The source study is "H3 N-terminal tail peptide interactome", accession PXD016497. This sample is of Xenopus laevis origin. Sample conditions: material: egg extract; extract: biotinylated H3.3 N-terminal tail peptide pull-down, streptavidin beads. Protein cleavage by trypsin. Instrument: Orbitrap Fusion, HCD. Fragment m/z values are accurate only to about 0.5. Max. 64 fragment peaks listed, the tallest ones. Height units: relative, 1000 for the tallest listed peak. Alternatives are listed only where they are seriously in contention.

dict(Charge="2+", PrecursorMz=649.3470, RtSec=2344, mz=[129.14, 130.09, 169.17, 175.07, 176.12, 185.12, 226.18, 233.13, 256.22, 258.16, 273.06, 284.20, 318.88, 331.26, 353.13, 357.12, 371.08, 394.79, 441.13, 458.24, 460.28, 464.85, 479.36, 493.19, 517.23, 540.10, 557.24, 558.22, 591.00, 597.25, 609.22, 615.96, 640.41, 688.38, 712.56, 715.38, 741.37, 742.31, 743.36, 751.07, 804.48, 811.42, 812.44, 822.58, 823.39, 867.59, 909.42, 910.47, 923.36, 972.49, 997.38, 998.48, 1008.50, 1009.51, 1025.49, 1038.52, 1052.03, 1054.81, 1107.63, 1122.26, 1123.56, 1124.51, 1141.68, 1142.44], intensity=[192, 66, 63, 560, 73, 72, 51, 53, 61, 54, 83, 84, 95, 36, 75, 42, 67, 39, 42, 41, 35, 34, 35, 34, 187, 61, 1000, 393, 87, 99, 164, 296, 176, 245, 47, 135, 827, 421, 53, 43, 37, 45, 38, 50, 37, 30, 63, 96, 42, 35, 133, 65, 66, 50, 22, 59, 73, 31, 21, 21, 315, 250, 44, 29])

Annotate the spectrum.
175.07: y1 +R
460.28: y4 +AVD
557.24: y5 +P
284.20: b3 +[Acetyl]-AGL
741.37: b7
1008.50: b10 +PAV
1123.56: b11 +D
273.06: y2-NH3
811.42: y7-NH3
910.47: y8-NH3
353.13: b4-H2O
609.22: b6-NH3
256.22: a3
640.41: prec-H2O 2+
558.22: y5 iso1
742.31: b7 iso1
1009.51: b10 iso1
1124.51: b11 iso1

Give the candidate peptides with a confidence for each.
[Acetyl]-AGLSVRDPAVDR
Estimated confidence: almost certain, 99%

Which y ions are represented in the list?
y1, y4 and y5.